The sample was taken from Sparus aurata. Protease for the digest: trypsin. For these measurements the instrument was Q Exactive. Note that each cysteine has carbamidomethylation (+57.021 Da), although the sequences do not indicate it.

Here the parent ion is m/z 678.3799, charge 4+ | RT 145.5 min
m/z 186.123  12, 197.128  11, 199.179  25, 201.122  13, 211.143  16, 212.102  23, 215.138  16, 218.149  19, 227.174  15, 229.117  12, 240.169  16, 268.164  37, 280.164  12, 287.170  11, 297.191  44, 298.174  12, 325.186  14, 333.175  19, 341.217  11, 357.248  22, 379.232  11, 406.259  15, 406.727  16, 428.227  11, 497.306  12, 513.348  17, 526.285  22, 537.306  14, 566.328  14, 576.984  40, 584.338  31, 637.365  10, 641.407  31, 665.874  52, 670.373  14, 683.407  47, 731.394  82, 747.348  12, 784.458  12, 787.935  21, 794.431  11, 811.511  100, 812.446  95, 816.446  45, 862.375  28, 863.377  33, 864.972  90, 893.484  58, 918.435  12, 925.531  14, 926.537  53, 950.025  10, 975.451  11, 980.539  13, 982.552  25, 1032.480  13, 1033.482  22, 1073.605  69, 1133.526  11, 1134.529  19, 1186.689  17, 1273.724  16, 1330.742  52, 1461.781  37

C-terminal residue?
The residue is lysine (K).

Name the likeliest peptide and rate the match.
TGKPLSVELGPGIMGSIFDGIQRPLK (high)

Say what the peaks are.
y(7) (811.511) | b(8) (812.446) | y(16)²⁺ (864.972) | y(13)²⁺ (731.394) | y(9) (1073.605) | y(17)²⁺ (893.484) | y(8) (926.537) | y(12) (1330.742) | y(12)²⁺ (665.874) | b(7) (683.407) | y(15)²⁺ (816.446) | y(16)³⁺ (576.984) | y(13) (1461.781) | internal LGP (268.164) | y(5) (641.407) | b(6) (584.338) | b(10) (982.552) | internal GPG (212.102) | y(3) (357.248) | internal PLSVE (526.285) | y(14)²⁺ (787.935) | y(4) (513.348) | y(10) (1186.689) | b(8)²⁺ (406.727) | y(11) (1273.724) | internal PL (211.143) | y(7)²⁺ (406.259) | b(9) (925.531) | y(9)²⁺ (537.306) | b(6)-H2O (566.328) | internal LGPG (325.186) | internal LS (201.122) | internal PLS-H2O (280.164) | internal GK (186.123) | a(8) (784.458) | b(5) (497.306) | internal VE (229.117) | internal PLS (298.174) | b(8)-H2O (794.431) | b(3) (287.170) | y(18)²⁺ (950.025) | y(11)²⁺ (637.365)
Another precursor seems to contribute: ILNSLELLTGLDEDAVDAK (3+, m/z 677.03): y(2) (218.149) | b(2) (227.174) | y(3) (333.175) | b(3) (341.217) | b(6) (670.373) | y(7) (747.348) | y(8) (862.375) | y(10) (1032.480) | y(11) (1133.526)